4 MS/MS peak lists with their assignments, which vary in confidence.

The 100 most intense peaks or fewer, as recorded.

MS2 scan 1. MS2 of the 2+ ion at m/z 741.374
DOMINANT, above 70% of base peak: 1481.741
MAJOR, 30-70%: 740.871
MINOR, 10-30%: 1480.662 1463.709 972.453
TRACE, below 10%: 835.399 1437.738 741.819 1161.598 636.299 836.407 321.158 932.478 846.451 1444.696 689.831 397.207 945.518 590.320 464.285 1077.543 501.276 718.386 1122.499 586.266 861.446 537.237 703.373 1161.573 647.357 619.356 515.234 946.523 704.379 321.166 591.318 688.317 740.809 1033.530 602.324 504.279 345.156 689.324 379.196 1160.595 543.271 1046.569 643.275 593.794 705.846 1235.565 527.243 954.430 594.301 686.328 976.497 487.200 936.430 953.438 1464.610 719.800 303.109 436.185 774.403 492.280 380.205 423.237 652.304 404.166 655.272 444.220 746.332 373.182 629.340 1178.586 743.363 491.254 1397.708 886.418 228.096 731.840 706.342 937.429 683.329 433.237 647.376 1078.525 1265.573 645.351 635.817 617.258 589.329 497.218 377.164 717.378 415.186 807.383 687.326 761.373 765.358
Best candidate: RGFSTASATTPTAGR with an M+1 precursor (0.90)
Neutral mass: 1480.733 Da (M+1 peak)
Peak identities:
- y5, 501.276
- y6, 602.324
- y7, 703.373
- y8, 774.403
- y9, 861.446
- y10, 932.478
- y11, 1033.530
- b11, 1077.543
- b12, 1178.586
- y8-NH3^2+, 379.196
- b12-NH3, 1161.573
- y7 isotope, 704.379

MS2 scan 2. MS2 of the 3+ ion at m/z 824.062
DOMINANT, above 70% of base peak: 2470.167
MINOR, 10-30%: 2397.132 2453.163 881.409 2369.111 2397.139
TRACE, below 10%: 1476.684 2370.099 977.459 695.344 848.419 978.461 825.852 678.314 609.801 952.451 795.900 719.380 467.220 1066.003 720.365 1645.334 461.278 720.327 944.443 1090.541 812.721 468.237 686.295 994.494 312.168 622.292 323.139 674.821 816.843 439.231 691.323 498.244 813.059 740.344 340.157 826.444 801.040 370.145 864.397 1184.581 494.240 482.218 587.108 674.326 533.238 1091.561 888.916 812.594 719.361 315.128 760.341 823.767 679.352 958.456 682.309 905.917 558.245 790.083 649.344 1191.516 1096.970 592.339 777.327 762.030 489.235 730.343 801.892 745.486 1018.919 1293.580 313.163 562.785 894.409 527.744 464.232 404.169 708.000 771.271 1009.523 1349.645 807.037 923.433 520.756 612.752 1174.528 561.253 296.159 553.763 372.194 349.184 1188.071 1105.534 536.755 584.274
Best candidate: AVYKEFQQSNWHTVGC[+57.0215]GFRR (0.20); alternatively [+57.0215]-SDLHEVKQEHSISPTDFC[+57.0215]RK (0.15); alternatively SDLH[+57.0215]EVKQEHSISPTDFC[+57.0215]RK (0.15)
Neutral mass: 2469.164 Da
Peak identities for the leading candidate:
- y5, 695.344
- y12, 1476.684
- b5^2+, 296.159
- b8, 994.494
- b11^2+, 691.323
- y5-NH3, 678.314
- y9-NH3^2+, 536.755
- b6-H2O, 720.365
- b7-H2O, 848.419
- b8-NH3, 977.459
- b8-NH3^2+, 489.235
- p, 2470.167
- b8-NH3 isotope, 978.461

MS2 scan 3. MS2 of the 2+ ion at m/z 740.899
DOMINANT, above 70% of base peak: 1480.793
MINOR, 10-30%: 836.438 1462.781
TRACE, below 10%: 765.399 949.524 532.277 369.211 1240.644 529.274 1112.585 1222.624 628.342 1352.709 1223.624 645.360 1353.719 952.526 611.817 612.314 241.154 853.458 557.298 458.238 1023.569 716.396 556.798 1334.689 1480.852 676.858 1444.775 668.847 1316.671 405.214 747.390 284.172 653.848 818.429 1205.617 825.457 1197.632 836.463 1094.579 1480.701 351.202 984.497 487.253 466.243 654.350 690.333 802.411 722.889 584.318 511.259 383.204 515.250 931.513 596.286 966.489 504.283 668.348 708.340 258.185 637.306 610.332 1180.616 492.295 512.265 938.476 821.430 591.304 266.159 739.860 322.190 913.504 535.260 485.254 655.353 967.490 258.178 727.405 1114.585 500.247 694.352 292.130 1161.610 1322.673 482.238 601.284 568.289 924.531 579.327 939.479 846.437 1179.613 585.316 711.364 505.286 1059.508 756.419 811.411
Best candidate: [+27.9949]-VIQYLAHVASSHK (0.85)
Neutral mass: 1479.783 Da
Peak identities:
- y2, 284.172
- y4, 458.238
- y5, 529.274
- y6, 628.342
- y7, 765.399
- y7^2+, 383.204
- y8, 836.438
- y9, 949.524
- y10, 1112.585
- y10^2+, 556.798
- y11, 1240.644
- b2, 241.154
- b3, 369.211
- b4, 532.277
- b5, 645.360
- b6, 716.396
- b7, 853.458
- b8, 952.526
- b9, 1023.569
- b11, 1197.632
- b12, 1334.689
- y2-H2O, 266.159
- y5-H2O, 511.259
- y6-H2O, 610.332
- y7-H2O, 747.390
- y8-H2O, 818.429
- y9-H2O, 931.513
- y10-H2O, 1094.579
- y11-H2O, 1222.624
- y11-H2O^2+, 611.817
- y12-NH3^2+, 668.847
- b3-H2O, 351.202
- b4-NH3, 515.250
- b11-H2O, 1179.613
- b11-NH3, 1180.616
- b12-H2O, 1316.671
- a4, 504.283
- a7, 825.457
- a8, 924.531
- p, 1480.793
- int QY, 292.130
- int LAH, 322.190
- int IQY, 405.214
- int YLAH, 485.254
- a4 isotope, 505.286
- y10^2+ isotope, 557.298
- y11-H2O^2+ isotope, 612.314
- y11-H2O isotope, 1223.624

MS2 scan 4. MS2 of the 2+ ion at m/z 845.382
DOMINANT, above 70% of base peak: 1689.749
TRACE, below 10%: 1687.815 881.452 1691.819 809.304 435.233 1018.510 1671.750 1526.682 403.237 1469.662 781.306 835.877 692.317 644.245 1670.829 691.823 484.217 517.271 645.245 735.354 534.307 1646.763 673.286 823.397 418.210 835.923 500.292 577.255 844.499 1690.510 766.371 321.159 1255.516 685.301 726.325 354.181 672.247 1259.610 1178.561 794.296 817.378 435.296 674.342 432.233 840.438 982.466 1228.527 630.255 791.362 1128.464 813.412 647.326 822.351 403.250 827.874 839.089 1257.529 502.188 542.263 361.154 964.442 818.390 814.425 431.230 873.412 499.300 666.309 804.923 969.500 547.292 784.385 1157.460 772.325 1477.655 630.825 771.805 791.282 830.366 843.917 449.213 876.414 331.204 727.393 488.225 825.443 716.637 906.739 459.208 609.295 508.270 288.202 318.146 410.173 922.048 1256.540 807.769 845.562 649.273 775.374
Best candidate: YGSGFC[+57.0215]HPSYVPYR (0.90)
Neutral mass: 1688.749 Da
Peak identities:
- y3, 435.233
- y4, 534.307
- y7, 881.452
- y8, 1018.510
- y11^2+, 691.823
- y12, 1469.662
- y13, 1526.682
- b6, 672.247
- b7, 809.304
- b11, 1255.516
- y2-NH3, 321.159
- y3-NH3, 418.210
- y4-NH3, 517.271
- y12-H2O^2+, 726.325
- a6, 644.245
- a7, 781.306
- p, 1689.749
- a6 isotope, 645.245

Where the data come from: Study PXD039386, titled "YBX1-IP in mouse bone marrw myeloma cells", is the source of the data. Material from Mus musculus was analysed. Proteins interacting with YBX1 were immunoprecipitated from total lysate of mouse bone marrow myeloma cells using a YBX1 antibody and identified by mass spectrometry. Conditions of this sample: material: bone marrow myeloma cells; treatment: immunoprecipitation with anti-YBX1 antibody; extract: YBX1 immunoprecipitate, in-gel trypsin digest. Proteins were subjected to digestion with trypsin. Acquisition: CID on Q Exactive HF.